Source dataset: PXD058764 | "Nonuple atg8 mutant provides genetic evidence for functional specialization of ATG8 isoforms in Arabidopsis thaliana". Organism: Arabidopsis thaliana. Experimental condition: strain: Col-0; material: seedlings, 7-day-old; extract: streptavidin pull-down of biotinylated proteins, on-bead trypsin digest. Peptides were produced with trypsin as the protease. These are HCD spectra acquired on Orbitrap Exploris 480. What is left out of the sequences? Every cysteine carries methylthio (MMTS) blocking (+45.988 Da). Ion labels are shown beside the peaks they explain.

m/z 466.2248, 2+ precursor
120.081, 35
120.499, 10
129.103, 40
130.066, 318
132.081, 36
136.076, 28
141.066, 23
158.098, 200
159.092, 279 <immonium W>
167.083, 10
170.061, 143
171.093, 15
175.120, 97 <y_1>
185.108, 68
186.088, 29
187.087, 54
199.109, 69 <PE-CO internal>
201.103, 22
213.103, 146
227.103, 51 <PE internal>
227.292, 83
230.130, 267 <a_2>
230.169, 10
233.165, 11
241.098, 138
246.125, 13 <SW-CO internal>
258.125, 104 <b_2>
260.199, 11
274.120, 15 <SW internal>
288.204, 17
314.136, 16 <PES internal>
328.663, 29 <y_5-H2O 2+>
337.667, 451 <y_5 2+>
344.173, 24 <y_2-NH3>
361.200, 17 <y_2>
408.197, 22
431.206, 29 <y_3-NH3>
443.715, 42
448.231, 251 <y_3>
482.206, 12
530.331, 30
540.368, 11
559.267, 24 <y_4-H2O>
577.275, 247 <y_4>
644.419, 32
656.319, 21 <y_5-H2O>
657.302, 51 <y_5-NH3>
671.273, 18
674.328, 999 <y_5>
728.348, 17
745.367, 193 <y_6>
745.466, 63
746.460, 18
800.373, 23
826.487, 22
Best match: WAPESWR [firm, 99%]
Mods: none | Molecular formula: C44H58N12O11 | Matched intensity: 65% | Bond coverage: 6 of 6 | Residues whose order the peaks leave open: none